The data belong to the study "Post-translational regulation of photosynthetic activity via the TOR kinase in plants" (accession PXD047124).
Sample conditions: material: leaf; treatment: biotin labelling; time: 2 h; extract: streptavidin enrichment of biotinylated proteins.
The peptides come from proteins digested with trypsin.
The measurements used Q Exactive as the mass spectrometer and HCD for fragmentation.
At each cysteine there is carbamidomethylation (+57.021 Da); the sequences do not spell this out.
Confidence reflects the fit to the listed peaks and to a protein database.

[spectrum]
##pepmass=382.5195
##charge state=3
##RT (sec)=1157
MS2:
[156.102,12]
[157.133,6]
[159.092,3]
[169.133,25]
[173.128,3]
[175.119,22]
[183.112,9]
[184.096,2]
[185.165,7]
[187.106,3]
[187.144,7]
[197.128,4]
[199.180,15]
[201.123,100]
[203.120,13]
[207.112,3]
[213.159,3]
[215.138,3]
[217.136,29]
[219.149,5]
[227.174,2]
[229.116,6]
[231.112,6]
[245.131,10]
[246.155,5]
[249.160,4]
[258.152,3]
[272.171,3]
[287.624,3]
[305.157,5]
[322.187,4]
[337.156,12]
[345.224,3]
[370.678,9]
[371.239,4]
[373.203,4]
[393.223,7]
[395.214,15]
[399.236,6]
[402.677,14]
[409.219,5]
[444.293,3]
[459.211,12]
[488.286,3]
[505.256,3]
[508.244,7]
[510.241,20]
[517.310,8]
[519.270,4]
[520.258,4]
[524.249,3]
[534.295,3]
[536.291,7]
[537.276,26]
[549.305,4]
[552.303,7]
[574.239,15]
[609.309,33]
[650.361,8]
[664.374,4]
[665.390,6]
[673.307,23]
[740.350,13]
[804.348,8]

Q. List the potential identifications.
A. DIIMVDHM[Oxidation]R - very strong, 99%

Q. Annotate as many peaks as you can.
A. 175.119 [y1], 201.123 [a2], 229.116 [b2], 287.624 [y4²⁺], 305.157 [y5-CH4SO²⁺], 337.156 [y5²⁺], 370.678 [y6-CH4SO²⁺], 395.214 [y3-CH4SO], 402.677 [y6²⁺], 459.211 [y3], 510.241 [y4-CH4SO], 574.239 [y4], 609.309 [y5-CH4SO], 673.307 [y5], 740.350 [y6-CH4SO], 804.348 [y6]

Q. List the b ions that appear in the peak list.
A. b2.

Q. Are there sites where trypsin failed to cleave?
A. Missed cleavages: none.